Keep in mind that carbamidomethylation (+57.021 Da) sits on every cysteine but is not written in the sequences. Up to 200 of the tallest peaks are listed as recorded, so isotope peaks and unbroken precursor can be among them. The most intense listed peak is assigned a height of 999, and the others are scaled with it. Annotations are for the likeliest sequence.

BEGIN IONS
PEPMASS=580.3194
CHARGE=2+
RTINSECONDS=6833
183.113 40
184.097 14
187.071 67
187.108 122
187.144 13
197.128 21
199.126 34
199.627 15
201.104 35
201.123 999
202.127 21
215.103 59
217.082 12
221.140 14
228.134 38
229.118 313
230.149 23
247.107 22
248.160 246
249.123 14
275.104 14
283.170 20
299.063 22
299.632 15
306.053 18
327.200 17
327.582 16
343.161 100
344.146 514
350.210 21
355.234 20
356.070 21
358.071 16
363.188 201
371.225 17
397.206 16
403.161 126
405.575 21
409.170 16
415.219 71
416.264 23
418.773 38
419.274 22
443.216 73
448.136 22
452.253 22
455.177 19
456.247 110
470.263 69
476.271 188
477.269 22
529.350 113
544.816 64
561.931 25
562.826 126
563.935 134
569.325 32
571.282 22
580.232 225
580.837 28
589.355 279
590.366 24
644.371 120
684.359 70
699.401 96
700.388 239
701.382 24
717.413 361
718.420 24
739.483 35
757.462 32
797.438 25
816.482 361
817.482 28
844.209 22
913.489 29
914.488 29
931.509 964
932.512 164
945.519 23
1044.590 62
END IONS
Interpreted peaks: 201.12 = a2; 931.51 = y8; 344.15 = b3; 717.41 = y6; 816.48 = y7; 229.12 = b2; 589.36 = y5; 248.16 = y2; 700.39 = y6-NH3; 363.19 = y3; 476.27 = y4; 932.51 = y8+i; 187.11 = internal-DV-CO; 456.25 = internal-LDVQ; 343.16 = internal-DVQ; 699.40 = y6-H2O; 443.22 = b4; 415.22 = a4; 684.36 = b6; 470.26 = internal-QLLD; 1044.59 = y9; 215.10 = internal-DV; 228.13 = internal-VQ; 913.49 = y8-H2O; 914.49 = y8-H2O+i; 817.48 = y7+i; 797.44 = b7; 718.42 = y6+i; 230.15 = y2-H2O; 350.21 = y6-H2O(2+); 202.13 = a2+i; 355.23 = internal-QLL; 217.08 = internal-DT
Candidate sequences:
1. N[+0.9840]LDVQLLDTK, probability 99%
Modifications: deamidation on N1; Formula: C50H86N12O19; Theoretical neutral mass: 1158.6132 Da; Share of listed intensity explained: 76%; Protein match: Nucleoprotein TPR (TPR, P12270); Protein's organism: Homo sapiens; Precursor neutral mass: 1158.624 Da

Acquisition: The sample analysed here came from Homo sapiens. The sample: run type: fraction series; material: cell lysate tryptic digest; method: 2D SCX-RP UHPLC-MS/MS, long gradients; fraction: SCX 5 mM salt step. Enzymatic digestion was performed using trypsin. Fragmented by HCD.